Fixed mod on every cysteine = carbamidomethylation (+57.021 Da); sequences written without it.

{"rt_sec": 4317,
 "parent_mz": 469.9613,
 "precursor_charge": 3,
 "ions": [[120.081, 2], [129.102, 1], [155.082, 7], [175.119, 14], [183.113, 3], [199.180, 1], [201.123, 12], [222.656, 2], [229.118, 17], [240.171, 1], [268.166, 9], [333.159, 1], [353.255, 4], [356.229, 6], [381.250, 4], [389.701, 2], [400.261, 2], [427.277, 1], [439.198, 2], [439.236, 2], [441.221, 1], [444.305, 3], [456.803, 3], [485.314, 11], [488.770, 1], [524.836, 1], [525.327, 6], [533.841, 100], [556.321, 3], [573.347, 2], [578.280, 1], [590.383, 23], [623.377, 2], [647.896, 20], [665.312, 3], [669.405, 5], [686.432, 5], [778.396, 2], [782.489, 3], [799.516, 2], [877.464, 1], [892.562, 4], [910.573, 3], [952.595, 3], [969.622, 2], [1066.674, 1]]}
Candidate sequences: {"IDIPGLILEIRR": "near certain, 99%"}
Modified residues: none
Mass error: +0.8 ppm
Intensity explained: 88%
Backbone bonds with an ion: 10 of 11
From protein: Oxidoreductase, YkgE/YkgF-like (SMUL_1318, A0AA86ALB8)
Taxon: Sulfurospirillum multivorans
Stretches of unproven order: I10-R11
Explained peaks: [(175.119, "y1 +R"), (444.305, "y3 +IR"), (222.656, "y3++"), (573.347, "y4 +E"), (686.432, "y5 +L"), (799.516, "y6 +I"), (400.261, "y6++"), (456.803, "y7++ +L"), (969.622, "y8 +G"), (485.314, "y8++"), (1066.674, "y9 +P"), (533.841, "y9++"), (356.229, "y9+++"), (590.383, "y10++ +I"), (647.896, "y11++ +D"), (229.118, "b2 +ID"), (427.277, "y3-NH3"), (556.321, "y4-NH3"), (669.405, "y5-NH3"), (782.489, "y6-NH3"), (952.595, "y8-NH3"), (524.836, "y9-H2O++"), (525.327, "y9-NH3++"), (201.123, "a2"), (155.082, "internal PG"), (268.166, "internal IPG"), (381.250, "internal IPGL"), (623.377, "internal PGLILE")]

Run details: Species in the dataset: Sulfurospirillum multivorans and Sulfurospirillum cavolei NBRC 109482. Recorded for this sample: material: cells; extract: crude extract, short SDS gel cleanup. Cleavage enzyme: trypsin. Acquired on Orbitrap Fusion with HCD.